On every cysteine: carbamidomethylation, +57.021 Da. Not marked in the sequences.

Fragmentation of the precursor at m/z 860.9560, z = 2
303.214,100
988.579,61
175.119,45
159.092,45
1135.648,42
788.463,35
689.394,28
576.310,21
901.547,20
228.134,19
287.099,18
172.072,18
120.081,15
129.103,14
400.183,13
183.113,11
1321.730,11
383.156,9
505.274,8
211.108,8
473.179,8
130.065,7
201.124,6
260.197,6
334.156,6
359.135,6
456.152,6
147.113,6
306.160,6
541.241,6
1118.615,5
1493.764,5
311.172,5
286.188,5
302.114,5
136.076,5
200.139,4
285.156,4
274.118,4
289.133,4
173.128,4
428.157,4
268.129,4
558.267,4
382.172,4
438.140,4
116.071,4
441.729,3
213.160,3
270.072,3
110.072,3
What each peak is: F immonium = 120.081; W immonium = 159.092; internal NG = 172.072; internal SI-CO = 173.128; y1 = 175.119; internal SI-H2O = 183.113; a2 = 200.139; internal SI = 201.124; b2-NH3 = 211.108; internal IV = 213.160; b2 = 228.134; b3-NH3 = 268.129; internal DW-CO = 274.118; b3 = 285.156; y2-NH3 = 286.188; internal NGD = 287.099; internal DW = 302.114; y2 = 303.214; internal WF-CO = 306.160; internal WF = 334.156; internal GDW = 359.135; b4-H2O = 382.172; b4-NH3 = 383.156; b4 = 400.183; internal NGDW = 473.179; y4 = 505.274; y5 = 576.310; y6 = 689.394; y7 = 788.463; y8 = 901.547; y9 = 988.579; y10-NH3 = 1118.615; y10 = 1135.648; y11 = 1321.730; y13 = 1493.764
Top hit: LNGDWFSIVLASDKR, probability 99%
Mods: none
Calculated monoisotopic mass: 1719.8944 Da
Explained intensity: 88%
Bonds covered: 12 of 14
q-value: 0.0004
Species: Rattus norvegicus
Neutral mass: 1719.897 Da
Stretches of unproven order: L1-N2, S12-D13

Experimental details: The material is from Rattus norvegicus. Experimental condition: method: nanoLC-MS/MS, data-dependent acquisition, label-free. Proteins were subjected to digestion with trypsin.